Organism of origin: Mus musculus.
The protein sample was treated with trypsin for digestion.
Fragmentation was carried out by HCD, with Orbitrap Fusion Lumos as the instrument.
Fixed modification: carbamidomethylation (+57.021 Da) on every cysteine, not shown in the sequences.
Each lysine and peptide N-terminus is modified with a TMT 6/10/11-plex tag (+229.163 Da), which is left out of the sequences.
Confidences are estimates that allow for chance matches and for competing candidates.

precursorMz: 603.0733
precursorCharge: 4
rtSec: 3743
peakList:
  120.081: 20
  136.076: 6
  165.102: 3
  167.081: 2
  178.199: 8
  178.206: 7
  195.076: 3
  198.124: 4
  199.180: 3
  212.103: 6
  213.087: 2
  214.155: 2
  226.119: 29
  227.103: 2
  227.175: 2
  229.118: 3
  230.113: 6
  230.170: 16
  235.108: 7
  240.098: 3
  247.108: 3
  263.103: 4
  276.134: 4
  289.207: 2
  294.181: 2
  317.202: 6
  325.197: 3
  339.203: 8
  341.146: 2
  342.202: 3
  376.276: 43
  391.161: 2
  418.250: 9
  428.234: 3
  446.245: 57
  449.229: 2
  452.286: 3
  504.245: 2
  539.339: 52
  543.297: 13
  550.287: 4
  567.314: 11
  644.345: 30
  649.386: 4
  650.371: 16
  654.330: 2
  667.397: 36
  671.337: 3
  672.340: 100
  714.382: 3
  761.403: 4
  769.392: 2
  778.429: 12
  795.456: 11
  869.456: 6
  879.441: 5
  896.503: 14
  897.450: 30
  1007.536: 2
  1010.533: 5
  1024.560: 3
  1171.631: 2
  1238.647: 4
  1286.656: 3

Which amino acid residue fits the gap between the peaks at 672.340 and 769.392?
Spacing 97.052 -> proline (P), residue mass 97.053.

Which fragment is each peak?
b4 672.340
b2 446.245
y2 539.339
y1 376.276
y3 667.397
b6 897.450
a4 644.345
int(PQ) 226.119
F immonium 120.081
y3-NH3 650.371
cleaved tag 230.170
y5 896.503
b3 543.297
y4-NH3 778.429
y4 795.456
int(PQILD) 567.314
a2 418.250
int(PQI) 339.203
int(DF-CO) 235.108
int(QT) 230.113
Y immonium 136.076
b1 317.202
a6 869.456
int(QT-H2O) 212.103
b6-H2O 879.441
b7 1010.533
int(FQ) 276.134
y3-H2O 649.386
b9 1238.647
int(DF) 263.103
int(PQ-CO) 198.124
int(ILD) 342.202
int(PQIL) 452.286
int(LD) 229.118
b2-H2O 428.234
y6 1024.560
int(PQILDF) 714.382
int(IL-CO) 199.180
y8 1286.656
b4-H2O 654.330
y6-NH3 1007.536
int(LDFQ) 504.245
y7 1171.631
int(DFQ) 391.161
b5 769.392
int(EP) 227.103
int(IL) 227.175
a1 289.207

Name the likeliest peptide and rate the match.
SEPEPQILDFQTQQYK [0.99]

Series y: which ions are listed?
y1, y2, y3, y4, y5, y6, y7 and y8.

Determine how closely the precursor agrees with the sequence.
Theory gives m/z 603.0730; the error is then +0.5 ppm.

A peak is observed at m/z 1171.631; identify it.
m/z 1171.631: y7, the last 7 residues (FQTQQYK), charge 1+.

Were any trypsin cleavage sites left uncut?
There are none.